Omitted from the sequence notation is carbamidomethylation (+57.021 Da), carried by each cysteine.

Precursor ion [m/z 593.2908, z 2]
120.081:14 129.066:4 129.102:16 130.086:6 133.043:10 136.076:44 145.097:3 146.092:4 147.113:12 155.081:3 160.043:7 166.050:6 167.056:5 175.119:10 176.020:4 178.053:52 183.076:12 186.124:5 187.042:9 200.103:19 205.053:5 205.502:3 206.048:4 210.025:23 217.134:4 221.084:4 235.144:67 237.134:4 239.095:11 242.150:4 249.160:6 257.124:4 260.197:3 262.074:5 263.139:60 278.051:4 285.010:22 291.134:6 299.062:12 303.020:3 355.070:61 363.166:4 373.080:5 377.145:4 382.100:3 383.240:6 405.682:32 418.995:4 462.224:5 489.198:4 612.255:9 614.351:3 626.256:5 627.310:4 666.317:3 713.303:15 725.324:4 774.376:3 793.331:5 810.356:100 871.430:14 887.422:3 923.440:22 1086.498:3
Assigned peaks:
* 133.043 = imm(C(cam))
* 136.076 = imm(Y)
* 175.119 = y1
* 235.144 = a2
* 263.139 = b2
* 405.682 = y6^2
* 462.224 = y7^2
* 612.255 = y4
* 713.303 = y5
* 793.331 = y6-NH3
* 810.356 = y6
* 923.440 = y7
* 1086.498 = y8
Peptide matches: {"VYLPTNCYR": "firm, 99%"}
Mods: only the fixed ones
Precursor error: +1.9 ppm
Intensity explained: 46%
Bond coverage: 6 of 8
From protein: Probable inactive 1-aminocyclopropane-1-carboxylate synthase-like protein 2 (ACCSL, Q4AC99)
Organism: Homo sapiens
Residues the ladder does not order: N6-Y8

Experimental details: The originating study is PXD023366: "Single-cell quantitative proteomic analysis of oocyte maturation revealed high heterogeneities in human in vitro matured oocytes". Sample: Homo sapiens. Sample conditions: material: oocyte (single cell); time: metaphase II; treatment: in vitro maturation. Proteins were proteolysed with trypsin. Fragmentation was carried out by HCD, with Q Exactive HF as the instrument.